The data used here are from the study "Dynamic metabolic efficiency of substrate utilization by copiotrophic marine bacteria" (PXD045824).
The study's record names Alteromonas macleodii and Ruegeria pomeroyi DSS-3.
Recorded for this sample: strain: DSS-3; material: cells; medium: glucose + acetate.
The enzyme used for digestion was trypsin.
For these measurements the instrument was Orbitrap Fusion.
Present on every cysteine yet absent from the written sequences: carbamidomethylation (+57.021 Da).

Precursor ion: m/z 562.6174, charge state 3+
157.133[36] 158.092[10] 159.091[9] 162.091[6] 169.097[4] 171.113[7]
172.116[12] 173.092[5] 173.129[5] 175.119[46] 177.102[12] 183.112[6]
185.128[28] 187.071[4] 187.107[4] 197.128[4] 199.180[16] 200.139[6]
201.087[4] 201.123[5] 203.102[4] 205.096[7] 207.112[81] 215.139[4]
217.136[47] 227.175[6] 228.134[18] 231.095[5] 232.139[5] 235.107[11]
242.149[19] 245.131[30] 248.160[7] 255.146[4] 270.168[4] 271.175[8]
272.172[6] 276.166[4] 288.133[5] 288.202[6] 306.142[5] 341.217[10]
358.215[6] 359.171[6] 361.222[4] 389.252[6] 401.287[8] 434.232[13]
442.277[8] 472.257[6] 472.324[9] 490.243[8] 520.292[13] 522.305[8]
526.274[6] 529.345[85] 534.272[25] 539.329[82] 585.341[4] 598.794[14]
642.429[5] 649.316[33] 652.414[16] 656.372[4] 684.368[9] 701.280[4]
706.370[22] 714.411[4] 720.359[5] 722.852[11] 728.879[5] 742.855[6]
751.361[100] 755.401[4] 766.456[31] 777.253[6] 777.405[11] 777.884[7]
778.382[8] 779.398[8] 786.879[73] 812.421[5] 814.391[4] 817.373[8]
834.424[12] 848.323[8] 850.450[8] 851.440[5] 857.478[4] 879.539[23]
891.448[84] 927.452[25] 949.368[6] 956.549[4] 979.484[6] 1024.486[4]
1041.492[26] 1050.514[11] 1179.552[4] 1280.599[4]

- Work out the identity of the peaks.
  a(2)	157.133
y(1)-NH3	158.092
y(1)	175.119
b(2)	185.128
y(2)	232.139
b(3)	242.149
int. GFT-H2O	288.133
int. GFT	306.142
y(7)²⁺	434.232
b(5)-H2O	472.257
y(8)-NH3²⁺	490.243
y(4)	526.274
y(9)²⁺	534.272
y(10)²⁺	598.794
y(11)²⁺	649.316
y(12)²⁺	722.852
y(13)-NH3²⁺	742.855
y(13)²⁺	751.361
y(6)-NH3	779.398
y(14)²⁺	786.879
y(9)-NH3	1050.514
y(10)-NH3	1179.552
y(11)-NH3	1280.599

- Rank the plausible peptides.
  IAGFTEAEANRFFGR
Match confidence: very strong
Other candidates: nothing close
Another precursor seems to contribute: LLDRGEAGDNIGALLR [z=3] - b(2) 227.175, y(2) 288.202, y(3) 401.287, y(4) 472.324, y(5) 529.345, y(6) 642.429, b(6) 684.368, b(7) 755.401, b(8) 812.421, b(9) 927.452, b(10) 1041.492